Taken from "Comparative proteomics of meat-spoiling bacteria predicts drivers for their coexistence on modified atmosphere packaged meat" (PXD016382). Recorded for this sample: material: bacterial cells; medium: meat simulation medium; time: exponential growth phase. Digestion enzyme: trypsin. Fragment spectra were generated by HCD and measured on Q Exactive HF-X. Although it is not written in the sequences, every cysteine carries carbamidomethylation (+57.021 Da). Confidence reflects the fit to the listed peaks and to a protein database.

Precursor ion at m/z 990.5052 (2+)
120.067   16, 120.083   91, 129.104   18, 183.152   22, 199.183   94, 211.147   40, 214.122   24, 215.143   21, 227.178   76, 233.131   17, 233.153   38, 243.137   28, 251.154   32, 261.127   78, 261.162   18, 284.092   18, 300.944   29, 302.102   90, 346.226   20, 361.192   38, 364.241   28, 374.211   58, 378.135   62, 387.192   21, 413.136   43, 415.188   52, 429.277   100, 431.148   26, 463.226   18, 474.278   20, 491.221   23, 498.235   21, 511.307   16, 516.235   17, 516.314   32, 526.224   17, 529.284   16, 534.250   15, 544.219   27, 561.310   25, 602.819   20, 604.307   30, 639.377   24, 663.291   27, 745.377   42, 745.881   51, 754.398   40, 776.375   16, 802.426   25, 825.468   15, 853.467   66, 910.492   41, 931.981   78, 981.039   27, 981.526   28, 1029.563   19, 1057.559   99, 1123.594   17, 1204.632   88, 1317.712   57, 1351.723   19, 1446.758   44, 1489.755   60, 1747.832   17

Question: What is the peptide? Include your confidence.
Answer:
#1 HLIFQDVGFFLEN(deam)GEIT | very likely, 95%

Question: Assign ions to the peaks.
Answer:
m/z 1057.559: b9
m/z 120.083: Imm-F
m/z 302.102: int EN(deam)G
m/z 1204.632: b10
m/z 853.467: b7
m/z 1317.712: b11
m/z 415.188: int LEN(deam)G
m/z 1446.758: b12
m/z 910.492: b8
m/z 754.398: b6
m/z 233.153: y2
m/z 251.154: b2
m/z 364.241: b3
m/z 663.291: y6
m/z 431.148: int EN(deam)GE
m/z 639.377: b5
m/z 215.143: y2-H2O
m/z 346.226: b3-H2O
m/z 602.819: b10 2+
m/z 1029.563: a9
m/z 284.092: int EN(deam)G-H2O
m/z 1747.832: b15
m/z 516.235: y5-H2O
m/z 776.375: y7
m/z 120.067: y1
m/z 511.307: b4
m/z 529.284: b9 2+
m/z 534.250: y5
m/z 825.468: a7

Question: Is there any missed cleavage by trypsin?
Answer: Count: 0.

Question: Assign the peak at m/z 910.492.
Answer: The ion at m/z 910.492 is b8, corresponding to the first 8 residues (HLIFQDVG), charge 1+.